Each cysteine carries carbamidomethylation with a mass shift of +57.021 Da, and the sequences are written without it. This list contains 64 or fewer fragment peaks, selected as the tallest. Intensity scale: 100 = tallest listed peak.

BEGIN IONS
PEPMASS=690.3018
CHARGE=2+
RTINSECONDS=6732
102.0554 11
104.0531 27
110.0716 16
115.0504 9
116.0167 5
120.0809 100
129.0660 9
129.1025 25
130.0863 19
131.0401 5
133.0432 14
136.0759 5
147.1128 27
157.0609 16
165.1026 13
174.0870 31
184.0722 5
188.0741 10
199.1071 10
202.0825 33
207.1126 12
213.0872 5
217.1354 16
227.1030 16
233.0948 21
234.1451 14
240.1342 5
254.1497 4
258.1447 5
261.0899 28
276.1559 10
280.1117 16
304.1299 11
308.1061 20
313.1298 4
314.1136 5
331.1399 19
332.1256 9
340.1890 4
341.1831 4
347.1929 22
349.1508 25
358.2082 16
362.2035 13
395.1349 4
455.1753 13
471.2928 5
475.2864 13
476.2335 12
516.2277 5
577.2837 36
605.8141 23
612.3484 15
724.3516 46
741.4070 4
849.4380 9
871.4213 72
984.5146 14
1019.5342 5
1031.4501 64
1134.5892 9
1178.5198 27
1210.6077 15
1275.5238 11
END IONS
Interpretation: NSFCFFTEAEK
Posterior probability: 99%
PTMs: only the fixed ones
Intensity explained: 61%
Backbone bonds with an ion: 9 of 10
From protein: Aldehyde oxidase (AOX1, Q06278)
Position in protein: 651-661
Organism: Homo sapiens
Precursor neutral mass: 1378.589 Da
Stretches of unproven order: N1-S2
Marked peaks: 102.0554 is imm(E), 120.0809 is imm(F), 129.1025 is y_1-H2O, 130.0863 is y_1-NH3, 133.0432 is imm(C(cam)), 147.1128 is y_1, 174.0870 is a_2, 184.0722 is b_2-H2O, 202.0825 is b_2, 258.1447 is y_2-H2O, 276.1559 is y_2, 280.1117 is internal FC-CO, 308.1061 is internal FC, 331.1399 is b_3-H2O, 332.1256 is b_3-NH3, 347.1929 is y_3, 349.1508 is b_3, 455.1753 is internal FCF, 476.2335 is y_4, 516.2277 is y_8++, 577.2837 is y_5, 724.3516 is y_6, 871.4213 is y_7, 1031.4501 is y_8, 1178.5198 is y_9

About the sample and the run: Species sampled: Homo sapiens. Proteins analysed by LC-MS/MS on a Q Exactive. Conditions of this sample: method: Q Exactive, LC-MS/MS. The fragments were produced by HCD.